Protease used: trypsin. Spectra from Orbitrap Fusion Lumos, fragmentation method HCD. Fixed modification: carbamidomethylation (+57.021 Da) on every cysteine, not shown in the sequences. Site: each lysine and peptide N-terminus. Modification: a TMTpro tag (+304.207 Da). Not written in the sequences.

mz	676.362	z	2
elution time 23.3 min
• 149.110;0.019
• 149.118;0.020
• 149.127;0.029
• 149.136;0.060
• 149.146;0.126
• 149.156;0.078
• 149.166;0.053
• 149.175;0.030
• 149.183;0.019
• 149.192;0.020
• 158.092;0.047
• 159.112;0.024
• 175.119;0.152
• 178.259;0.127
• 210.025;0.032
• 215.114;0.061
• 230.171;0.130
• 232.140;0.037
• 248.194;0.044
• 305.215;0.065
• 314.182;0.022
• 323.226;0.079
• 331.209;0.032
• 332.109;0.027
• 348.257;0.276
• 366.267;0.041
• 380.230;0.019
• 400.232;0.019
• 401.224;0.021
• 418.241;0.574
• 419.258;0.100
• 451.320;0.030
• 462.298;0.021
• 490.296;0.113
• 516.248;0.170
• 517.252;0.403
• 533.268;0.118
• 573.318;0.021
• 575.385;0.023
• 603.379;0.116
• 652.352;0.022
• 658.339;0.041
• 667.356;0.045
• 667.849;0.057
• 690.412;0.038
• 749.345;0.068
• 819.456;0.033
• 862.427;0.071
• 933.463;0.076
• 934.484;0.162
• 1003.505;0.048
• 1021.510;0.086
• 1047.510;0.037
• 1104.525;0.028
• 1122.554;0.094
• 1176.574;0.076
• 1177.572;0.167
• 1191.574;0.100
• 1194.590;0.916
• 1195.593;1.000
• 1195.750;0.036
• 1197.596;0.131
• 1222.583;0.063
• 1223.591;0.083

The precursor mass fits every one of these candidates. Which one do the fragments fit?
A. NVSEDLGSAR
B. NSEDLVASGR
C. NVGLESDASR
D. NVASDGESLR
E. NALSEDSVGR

E, which is NALSEDSVGR.

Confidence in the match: 99%
Peak assignments: 158.092 [y(1)-NH3], 175.119 [y(1)], 215.114 [y(2)-NH3], 232.140 [y(2)], 305.215 [intact tag], 314.182 [y(3)-NH3], 331.209 [y(3)], 332.109 [internal SED], 400.232 [y(4)-H2O], 418.241 [y(4)], 419.258 [b(1)], 462.298 [a(2)], 490.296 [b(2)], 516.248 [y(5)-NH3], 533.268 [y(5)], 575.385 [a(3)], 603.379 [b(3)], 667.356 [parent-H2O^2], 667.849 [parent-NH3^2], 690.412 [b(4)], 749.345 [y(7)], 819.456 [b(5)], 862.427 [y(8)], 933.463 [y(9)], 934.484 [b(6)], 1003.505 [b(7)-H2O], 1021.510 [b(7)]